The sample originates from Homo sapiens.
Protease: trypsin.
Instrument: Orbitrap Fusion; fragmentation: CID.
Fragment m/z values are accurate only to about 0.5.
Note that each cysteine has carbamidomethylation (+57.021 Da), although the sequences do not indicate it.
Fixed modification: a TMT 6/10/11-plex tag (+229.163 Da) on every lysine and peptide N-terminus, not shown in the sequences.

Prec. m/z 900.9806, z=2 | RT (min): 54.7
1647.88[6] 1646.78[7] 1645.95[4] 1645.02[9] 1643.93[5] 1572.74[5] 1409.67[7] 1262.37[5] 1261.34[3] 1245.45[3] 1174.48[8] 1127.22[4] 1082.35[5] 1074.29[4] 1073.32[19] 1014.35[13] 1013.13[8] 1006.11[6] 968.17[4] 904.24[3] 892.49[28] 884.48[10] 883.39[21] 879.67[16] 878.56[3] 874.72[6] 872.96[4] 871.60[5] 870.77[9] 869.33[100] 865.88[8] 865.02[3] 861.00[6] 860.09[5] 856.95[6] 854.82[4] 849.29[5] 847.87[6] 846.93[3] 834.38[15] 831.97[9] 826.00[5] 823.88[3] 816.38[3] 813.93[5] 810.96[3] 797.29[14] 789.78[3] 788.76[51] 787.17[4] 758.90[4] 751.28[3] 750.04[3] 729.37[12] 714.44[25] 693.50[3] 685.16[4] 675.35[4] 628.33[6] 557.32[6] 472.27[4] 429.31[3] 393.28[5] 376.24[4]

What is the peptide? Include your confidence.
- YFTQEDINQGK [near certain, 98%]

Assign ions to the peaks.
376.24  y1
393.28  b1
675.35  y4
751.28  b4-H2O
788.76  y5
789.78  y5 iso1

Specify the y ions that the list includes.
y1, y4 and y5.

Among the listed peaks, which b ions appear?
b1.